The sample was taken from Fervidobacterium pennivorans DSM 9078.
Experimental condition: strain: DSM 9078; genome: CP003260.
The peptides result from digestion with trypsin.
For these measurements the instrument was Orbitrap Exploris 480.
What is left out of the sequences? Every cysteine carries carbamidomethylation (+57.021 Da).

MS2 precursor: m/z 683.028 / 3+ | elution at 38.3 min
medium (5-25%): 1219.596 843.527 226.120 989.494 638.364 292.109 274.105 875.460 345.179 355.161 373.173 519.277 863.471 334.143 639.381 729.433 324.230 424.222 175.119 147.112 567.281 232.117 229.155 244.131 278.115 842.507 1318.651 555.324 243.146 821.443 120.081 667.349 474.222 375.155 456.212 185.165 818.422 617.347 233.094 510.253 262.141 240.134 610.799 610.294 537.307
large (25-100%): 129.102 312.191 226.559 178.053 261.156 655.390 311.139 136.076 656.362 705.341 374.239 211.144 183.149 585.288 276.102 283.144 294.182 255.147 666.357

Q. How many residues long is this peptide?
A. The peptide is 18 residues long.

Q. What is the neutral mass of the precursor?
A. Evaluating 3 × (m/z − 1.00728) gives 2046.062 Da.

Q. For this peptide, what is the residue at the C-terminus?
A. Lysine (K)

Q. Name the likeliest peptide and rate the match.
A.
* YNKPLIVTENGIADEKDK (prob. 99%)

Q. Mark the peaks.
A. y1-H2O at 129.102, imm. Y at 136.076, y1 at 147.112, y2-H2O at 244.131, y2 at 262.141, b2 at 278.115, y4 at 519.277, y11²⁺ at 610.294, y11²⁺ isotope at 610.799, y6 at 705.341, b6 at 729.433, y7 at 818.422, y15²⁺ at 821.443, y8 at 875.460, y9 at 989.494, y11 at 1219.596, y12 at 1318.651